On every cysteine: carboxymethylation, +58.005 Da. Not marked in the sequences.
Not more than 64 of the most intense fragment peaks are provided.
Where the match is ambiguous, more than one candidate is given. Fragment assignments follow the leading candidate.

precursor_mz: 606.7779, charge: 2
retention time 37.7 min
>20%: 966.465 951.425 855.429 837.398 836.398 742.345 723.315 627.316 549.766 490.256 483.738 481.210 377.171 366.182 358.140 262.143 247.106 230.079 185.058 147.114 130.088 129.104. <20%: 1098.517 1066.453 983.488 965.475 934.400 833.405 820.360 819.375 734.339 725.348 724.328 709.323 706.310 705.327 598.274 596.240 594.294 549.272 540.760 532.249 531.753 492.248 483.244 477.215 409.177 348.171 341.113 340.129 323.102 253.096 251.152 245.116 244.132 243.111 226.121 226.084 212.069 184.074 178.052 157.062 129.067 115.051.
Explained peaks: {"129.104": "y1-H2O", "130.088": "y1-NH3", "147.114": "y1", "212.069": "b2-H2O", "230.079": "b2", "244.132": "y2-H2O", "245.116": "y2-NH3", "251.152": "internal HI", "253.096": "internal DH", "262.143": "y2", "340.129": "b3-H2O", "341.113": "b3-NH3", "358.140": "b3", "366.182": "internal IDH", "377.171": "y3", "481.210": "internal DHID", "483.244": "y8-H2O^2", "483.738": "y8-NH3^2", "490.256": "y4", "492.248": "y8^2", "540.760": "y9-H2O^2", "549.766": "y9^2", "598.274": "prec-NH3^2", "627.316": "y5", "723.315": "b6", "724.328": "y6-H2O", "742.345": "y6", "819.375": "b7-NH3", "836.398": "b7", "855.429": "y7", "934.400": "b8-NH3", "951.425": "b8", "965.475": "y8-H2O", "966.465": "y8-NH3", "983.488": "y8", "1066.453": "b9", "1098.517": "y9"}
Best hit: NN(+0.98)QIDHIDDK (prob. 0.60); alternatively N(+0.98)NQIDHIDDK (prob. 0.35)
The doubt is over which residue is modified.
Measured neutral mass: 1211.541 Da

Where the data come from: Source species: Sus scrofa. The enzyme used for digestion was trypsin. MS used: Orbitrap Fusion.